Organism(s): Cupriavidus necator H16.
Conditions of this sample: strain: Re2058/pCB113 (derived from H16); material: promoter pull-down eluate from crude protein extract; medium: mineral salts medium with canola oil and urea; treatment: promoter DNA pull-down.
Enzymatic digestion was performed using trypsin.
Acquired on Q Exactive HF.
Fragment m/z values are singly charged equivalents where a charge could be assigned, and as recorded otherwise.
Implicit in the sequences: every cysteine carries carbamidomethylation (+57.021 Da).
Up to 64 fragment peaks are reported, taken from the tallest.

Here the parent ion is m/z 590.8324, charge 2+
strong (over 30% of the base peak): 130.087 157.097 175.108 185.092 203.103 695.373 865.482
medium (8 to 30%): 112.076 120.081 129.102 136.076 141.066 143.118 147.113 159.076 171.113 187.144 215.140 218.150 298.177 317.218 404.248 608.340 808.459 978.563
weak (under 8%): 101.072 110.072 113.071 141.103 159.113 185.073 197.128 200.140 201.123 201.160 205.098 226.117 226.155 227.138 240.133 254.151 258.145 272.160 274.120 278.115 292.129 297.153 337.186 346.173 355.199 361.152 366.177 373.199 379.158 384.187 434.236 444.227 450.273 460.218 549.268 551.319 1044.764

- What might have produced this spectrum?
  TTLGLSGFSVAK
Certainty: 0.99

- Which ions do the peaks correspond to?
  147.11 is y1; 218.15 is y2; 317.22 is y3; 404.25 is y4; 551.32 is y5; 608.34 is y6; 695.37 is y7; 808.46 is y8; 865.48 is y9; 978.56 is y10; 203.10 is b2; 129.10 is y1-18; 130.09 is y1-17; 200.14 is y2-18; 201.12 is y2-17; 185.09 is b2-18; 298.18 is b3-18; 355.20 is b4-18; 175.11 is a2; 143.12 is internal-LG-28; 171.11 is internal-LG; 187.14 is internal-TL-28; 197.13 is internal-TL-18; 205.10 is internal-GF; 215.14 is internal-TL; 240.13 is internal-GLS-18; 254.15 is internal-TLG-18; 258.15 is internal-GLS; 272.16 is internal-TLG; 274.12 is internal-SGF-18; 292.13 is internal-SGF; 120.08 is immonium F

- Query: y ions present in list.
  y1, y2, y3, y4, y5, y6, y7, y8, y9 and y10.

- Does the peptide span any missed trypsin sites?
  No missed cleavages.

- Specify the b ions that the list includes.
  b2.

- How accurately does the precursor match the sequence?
  By calculation the m/z is 590.8322, which means an error of +0.3 ppm.